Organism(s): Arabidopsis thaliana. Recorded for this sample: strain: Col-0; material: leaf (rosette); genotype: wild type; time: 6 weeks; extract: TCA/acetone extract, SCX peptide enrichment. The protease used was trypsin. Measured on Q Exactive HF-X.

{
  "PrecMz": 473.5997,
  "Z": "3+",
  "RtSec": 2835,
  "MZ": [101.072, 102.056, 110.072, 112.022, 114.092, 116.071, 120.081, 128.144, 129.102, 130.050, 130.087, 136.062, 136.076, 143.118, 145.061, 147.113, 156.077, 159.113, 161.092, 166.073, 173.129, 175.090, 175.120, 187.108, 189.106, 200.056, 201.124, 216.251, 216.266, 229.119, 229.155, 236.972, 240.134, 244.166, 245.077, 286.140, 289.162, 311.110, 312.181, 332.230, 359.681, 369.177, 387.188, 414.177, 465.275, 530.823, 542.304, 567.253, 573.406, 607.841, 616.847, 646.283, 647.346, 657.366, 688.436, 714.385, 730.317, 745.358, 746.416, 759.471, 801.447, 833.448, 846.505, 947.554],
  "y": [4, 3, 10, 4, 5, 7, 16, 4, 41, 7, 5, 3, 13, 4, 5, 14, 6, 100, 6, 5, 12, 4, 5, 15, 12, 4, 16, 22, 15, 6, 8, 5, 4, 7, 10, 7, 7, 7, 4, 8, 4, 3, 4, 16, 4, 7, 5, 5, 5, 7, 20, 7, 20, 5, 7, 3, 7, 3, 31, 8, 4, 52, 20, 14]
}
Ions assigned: 129.10 is y1-H2O; 130.09 is y1-NH3; 147.11 is y1; 159.11 is a2; 187.11 is b2; 286.14 is internal GDL; 332.23 is y3; 387.19 is internal GDLT; 465.28 is y9-H2O^2; 530.82 is y10^2; 573.41 is y5; 607.84 is y12-H2O^2; 616.85 is y12^2; 688.44 is y6; 759.47 is y7; 846.51 is y8; 947.55 is y9
Ranking: {"SVGDLTSADLKGKK": "99%"}
Chemical formula: C60H107N17O22; Share of listed intensity explained: 41%; Cleavages seen: 9 of 13; Neutral mass: 1417.777 Da